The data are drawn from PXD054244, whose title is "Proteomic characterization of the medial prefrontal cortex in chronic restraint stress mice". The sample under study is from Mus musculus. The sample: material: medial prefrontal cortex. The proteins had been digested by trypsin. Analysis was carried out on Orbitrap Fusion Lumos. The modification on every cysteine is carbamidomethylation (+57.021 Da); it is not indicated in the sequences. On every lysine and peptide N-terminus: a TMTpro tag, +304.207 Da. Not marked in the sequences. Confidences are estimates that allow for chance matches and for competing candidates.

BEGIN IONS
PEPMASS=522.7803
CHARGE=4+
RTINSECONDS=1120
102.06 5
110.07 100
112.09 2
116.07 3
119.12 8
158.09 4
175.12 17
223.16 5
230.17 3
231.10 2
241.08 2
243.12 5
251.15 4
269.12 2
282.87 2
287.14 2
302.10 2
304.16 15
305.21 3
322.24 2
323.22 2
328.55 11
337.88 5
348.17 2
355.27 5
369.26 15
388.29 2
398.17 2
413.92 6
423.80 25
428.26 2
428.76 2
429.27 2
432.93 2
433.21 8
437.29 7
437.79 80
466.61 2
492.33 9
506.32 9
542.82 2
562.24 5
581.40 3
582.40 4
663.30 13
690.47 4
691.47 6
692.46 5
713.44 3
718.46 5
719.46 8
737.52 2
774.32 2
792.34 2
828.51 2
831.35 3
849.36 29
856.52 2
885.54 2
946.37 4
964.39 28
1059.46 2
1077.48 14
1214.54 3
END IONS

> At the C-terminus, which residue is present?
Arginine, R.

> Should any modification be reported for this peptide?
No, none.

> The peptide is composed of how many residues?
Length: 12 residues.

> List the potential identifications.
KHHLDGETEEER
Match probability: 99%

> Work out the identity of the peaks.
H immonium = 110.07, b2²⁺ = 437.79, y7 = 849.36, y8 = 964.39, y1 = 175.12, y2 = 304.16, b1²⁺ = 369.26, y9 = 1077.48, y5 = 663.30, b3²⁺ = 506.32, y3 = 433.21, b5³⁺ = 413.92, E immonium = 102.06, int(HL-CO) = 223.16, b3³⁺ = 337.88, y4 = 562.24, y1-NH3 = 158.09, int(HL) = 251.15, y8-H2O = 946.37, y10 = 1214.54, y7-H2O = 831.35, tag ion = 305.21, y6 = 792.34, b1 = 737.52, int(ET) = 231.10, R-NH3 immonium = 112.09, y9-H2O = 1059.46, y2-NH3 = 287.14, b6³⁺ = 432.93, y6-H2O = 774.32, int(DGE) = 302.10

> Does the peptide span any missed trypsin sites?
1, on the C-terminal side of K1.

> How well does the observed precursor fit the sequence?
Theory gives m/z 522.7796; the error is then +1.3 ppm.

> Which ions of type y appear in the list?
y1, y2, y3, y4, y5, y6, y7, y8, y9 and y10.

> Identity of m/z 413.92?
m/z 413.92 corresponds to b5³⁺, i.e. the first 5 residues (KHHLD), charge 3+.